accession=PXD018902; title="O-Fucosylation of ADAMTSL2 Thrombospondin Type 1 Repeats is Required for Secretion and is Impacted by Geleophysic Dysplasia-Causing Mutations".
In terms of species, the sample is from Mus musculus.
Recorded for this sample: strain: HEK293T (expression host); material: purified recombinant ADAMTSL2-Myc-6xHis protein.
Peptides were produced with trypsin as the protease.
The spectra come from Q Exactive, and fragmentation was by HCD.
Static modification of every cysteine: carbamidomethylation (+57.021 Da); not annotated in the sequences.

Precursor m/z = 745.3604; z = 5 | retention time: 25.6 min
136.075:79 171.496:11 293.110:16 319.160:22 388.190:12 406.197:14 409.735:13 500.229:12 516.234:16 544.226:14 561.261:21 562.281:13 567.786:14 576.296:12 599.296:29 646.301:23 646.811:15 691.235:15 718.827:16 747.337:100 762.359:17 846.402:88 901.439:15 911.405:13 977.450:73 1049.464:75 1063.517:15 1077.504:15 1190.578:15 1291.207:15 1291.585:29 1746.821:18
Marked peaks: 319.160 is y3; 561.261 is y5; 747.337 is y6; 846.402 is y7; 977.450 is y8; 1190.578 is y10; 500.229 is b4; 599.296 is b5; 762.359 is b6; 1049.464 is b9; 1291.585 is b11; 646.301 is b11^2; 544.226 is y5-NH3; 516.234 is b9-H2O^2; 718.827 is b12-H2O^2; 293.110 is YE internal; 406.197 is IEY internal; 136.075 is imm(Y)
Interpretation: RPMDVYETGIEYIVAQGPTNQGLNVMVWNQN[Deamidated]GK
Posterior probability: 80%
Also possible: none in contention